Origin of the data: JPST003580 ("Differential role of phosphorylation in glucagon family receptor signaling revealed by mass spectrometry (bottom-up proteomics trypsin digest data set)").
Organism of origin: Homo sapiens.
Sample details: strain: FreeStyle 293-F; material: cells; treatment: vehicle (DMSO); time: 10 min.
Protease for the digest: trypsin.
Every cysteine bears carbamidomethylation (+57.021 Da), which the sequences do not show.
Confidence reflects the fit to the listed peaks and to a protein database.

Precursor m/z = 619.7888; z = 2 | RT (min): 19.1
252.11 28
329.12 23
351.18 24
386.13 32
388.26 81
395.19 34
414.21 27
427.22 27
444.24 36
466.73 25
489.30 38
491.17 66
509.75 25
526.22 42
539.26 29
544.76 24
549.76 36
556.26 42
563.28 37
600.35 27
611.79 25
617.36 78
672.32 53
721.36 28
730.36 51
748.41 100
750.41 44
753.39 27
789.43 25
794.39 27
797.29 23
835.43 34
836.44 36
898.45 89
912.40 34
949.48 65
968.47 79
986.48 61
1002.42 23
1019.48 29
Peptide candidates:
* DSSNSMQTIQK [secure, 99%]
Modified residues: none
Molecular formula: C48H83N15O21S
Precursor mass error: +1.8 ppm
Share of listed intensity explained: 35%
From protein: Keratin, type I cytoskeletal 18 (KRT18, P05783)
Location: 397-407
Protein's organism: Homo sapiens
Peak assignments:
- 388.26: y3
- 489.30: y4
- 617.36: y5
- 748.41: y6
- 835.43: y7
- 949.48: y8
- 491.17: b5
- 466.73: y8-NH3(2+)
- 1019.48: y9-NH3
- 509.75: y9-H2O(2+)
- 386.13: b4-H2O